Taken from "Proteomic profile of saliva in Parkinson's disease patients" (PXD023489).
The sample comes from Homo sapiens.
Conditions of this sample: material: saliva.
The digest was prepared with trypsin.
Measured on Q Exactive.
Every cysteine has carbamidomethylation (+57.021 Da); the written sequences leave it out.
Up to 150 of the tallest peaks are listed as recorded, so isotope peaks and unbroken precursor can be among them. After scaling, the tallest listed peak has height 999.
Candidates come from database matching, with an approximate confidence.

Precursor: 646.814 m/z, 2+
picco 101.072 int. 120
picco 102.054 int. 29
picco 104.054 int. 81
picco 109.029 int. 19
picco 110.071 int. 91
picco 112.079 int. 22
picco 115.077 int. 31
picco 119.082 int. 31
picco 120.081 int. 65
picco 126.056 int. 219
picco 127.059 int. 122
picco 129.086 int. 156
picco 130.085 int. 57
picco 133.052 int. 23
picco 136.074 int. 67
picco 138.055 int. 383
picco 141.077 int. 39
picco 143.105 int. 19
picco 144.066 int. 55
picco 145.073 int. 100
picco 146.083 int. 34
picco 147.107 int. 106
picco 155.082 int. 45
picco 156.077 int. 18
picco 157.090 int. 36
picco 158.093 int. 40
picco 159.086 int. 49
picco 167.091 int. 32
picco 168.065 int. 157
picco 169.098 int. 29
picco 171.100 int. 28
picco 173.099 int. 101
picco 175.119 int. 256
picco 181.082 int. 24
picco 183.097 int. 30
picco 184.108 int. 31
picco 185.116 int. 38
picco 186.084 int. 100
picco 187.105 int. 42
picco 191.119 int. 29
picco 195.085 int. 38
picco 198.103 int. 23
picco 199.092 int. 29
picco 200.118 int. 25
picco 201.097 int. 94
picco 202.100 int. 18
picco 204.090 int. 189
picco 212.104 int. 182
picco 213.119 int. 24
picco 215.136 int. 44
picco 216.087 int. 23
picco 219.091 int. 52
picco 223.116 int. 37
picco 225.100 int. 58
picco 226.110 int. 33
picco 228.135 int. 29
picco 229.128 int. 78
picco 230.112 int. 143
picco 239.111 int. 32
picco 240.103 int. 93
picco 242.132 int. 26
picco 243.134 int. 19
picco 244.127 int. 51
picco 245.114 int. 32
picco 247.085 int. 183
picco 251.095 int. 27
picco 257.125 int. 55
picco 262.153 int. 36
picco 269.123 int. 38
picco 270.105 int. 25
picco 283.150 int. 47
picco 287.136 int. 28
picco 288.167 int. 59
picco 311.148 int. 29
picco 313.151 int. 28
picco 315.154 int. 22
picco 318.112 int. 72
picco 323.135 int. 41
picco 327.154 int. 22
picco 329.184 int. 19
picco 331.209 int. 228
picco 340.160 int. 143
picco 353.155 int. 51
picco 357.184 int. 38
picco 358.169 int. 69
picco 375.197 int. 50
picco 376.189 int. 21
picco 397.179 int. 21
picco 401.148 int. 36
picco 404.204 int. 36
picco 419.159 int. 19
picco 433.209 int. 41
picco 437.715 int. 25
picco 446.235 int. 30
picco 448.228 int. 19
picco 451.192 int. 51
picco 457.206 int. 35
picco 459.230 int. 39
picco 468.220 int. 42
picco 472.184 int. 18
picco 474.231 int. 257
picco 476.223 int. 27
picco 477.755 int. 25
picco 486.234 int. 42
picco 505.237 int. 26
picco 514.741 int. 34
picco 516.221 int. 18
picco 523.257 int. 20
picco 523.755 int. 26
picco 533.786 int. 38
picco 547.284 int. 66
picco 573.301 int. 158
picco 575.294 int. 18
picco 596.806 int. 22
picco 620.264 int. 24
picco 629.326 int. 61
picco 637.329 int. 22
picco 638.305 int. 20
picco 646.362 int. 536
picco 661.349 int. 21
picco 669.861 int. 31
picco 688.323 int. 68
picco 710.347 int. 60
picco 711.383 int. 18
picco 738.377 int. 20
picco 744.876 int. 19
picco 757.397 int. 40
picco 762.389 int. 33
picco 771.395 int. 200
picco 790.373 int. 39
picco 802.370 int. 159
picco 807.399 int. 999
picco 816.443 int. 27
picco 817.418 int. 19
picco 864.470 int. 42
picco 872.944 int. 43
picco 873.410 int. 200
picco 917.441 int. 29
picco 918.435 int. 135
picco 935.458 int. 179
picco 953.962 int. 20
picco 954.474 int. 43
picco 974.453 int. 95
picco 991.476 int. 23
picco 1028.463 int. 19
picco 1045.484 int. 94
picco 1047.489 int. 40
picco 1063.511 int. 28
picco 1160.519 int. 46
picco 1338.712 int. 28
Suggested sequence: AGTQQPYTDGVR
Confidence: confident, 99%
Formula: C54H85N17O20
Calculated mass: 1291.6157 Da
Cleavages seen: 8 of 11
From protein: Junction plakoglobin (JUP, P14923)
Species: Homo sapiens
Peptide ends: one end was not made by the enzyme
Interpreted peaks:
101.07  a2
136.07  imm(Y)
158.09  y1-NH3
175.12  y1
212.10  b3-H2O
230.11  b3
269.12  internal-GTQ-H2O
287.14  internal-GTQ
331.21  y3
340.16  b4-H2O
358.17  b4
404.20  y7^2
446.24  y4
459.23  y8-H2O^2
468.22  b5-H2O
486.23  b5
523.26  y9-H2O^2
523.76  y9-H2O^2 13C
547.28  y5
638.31  p-NH3^2
710.35  y6
790.37  y7-NH3
807.40  y7
917.44  y8-H2O
918.44  y8-NH3
935.46  y8
1063.51  y9